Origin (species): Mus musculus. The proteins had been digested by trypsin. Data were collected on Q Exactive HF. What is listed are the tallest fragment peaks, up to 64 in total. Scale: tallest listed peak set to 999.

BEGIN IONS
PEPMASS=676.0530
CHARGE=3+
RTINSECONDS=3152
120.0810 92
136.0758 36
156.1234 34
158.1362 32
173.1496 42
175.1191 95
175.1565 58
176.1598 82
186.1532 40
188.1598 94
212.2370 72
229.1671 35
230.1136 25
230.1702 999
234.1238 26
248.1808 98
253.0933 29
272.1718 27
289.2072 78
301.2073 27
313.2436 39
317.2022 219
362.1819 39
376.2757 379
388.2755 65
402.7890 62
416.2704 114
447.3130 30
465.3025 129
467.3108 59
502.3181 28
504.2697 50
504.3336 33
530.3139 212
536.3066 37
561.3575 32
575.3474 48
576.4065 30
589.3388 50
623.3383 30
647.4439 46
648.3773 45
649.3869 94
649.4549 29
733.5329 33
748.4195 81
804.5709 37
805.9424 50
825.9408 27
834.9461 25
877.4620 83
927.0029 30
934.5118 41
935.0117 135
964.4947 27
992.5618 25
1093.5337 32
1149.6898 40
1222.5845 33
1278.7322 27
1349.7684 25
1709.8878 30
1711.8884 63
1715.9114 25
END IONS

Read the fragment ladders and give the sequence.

The neutral mass of the precursor (m/z 676.0530, 3+) is 2025.137 Da.

The y-ion series, read from the C-terminus, with a start of 19.018 (water plus a proton):
y1 376.2757: +357.2579 = K(+229.16)
y2 733.5329: +357.2572 = K(+229.16)
y3 804.5709: +71.0380 = A
y(n) 1149.6898: +345.1189 = a gap, not read here
y(n) 1278.7322: +129.0424 = E
y(n) 1349.7684: +71.0362 = A
The whole peptide (MH+) lies 676.38 above the last y ion, matching a gap, not read here

b series, N-terminal end first, starting from the mass of a proton (1.007):
b1 317.2022: +316.1949 = S with the terminal +229.16
b2 416.2704: +99.0682 = V
b3 530.3139: +114.0435 = N
b5 748.4195: +218.1056 = a gap (could be A + F, in either order)
b6 877.4620: +129.0425 = E
b7 964.4947: +87.0327 = S
b8 1093.5337: +129.0390 = E
b9 1222.5845: +129.0508 = E
Last b ion to MH+ minus water: 785.55 = a gap, not read here

The complement of y 1349.7684 lies 147.07 from b 530.3139: F

The match is [TMT6plex]-SVNFAESEEAK[TMT6plex]K[TMT6plex] (calculated mass 2025.135 Da).

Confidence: 99%
Peak labels: 230.1702 cleaved tag, 376.2757 y1, 317.2022 b1, 530.3139 b3, 416.2704 b2, 120.0810 imm. F, 877.4620 b6, 748.4195 b5, 289.2072 a1, 388.2755 a2, 402.7890 y3++, 467.3108 y4++, 805.9424 y10++, 575.3474 y6++, 1149.6898 y6, 804.5709 y3, 733.5329 y2, 1222.5845 b9, 1093.5337 b8, 502.3181 a3, 825.9408 b11++, 1278.7322 y7, 964.4947 b7, 1349.7684 y8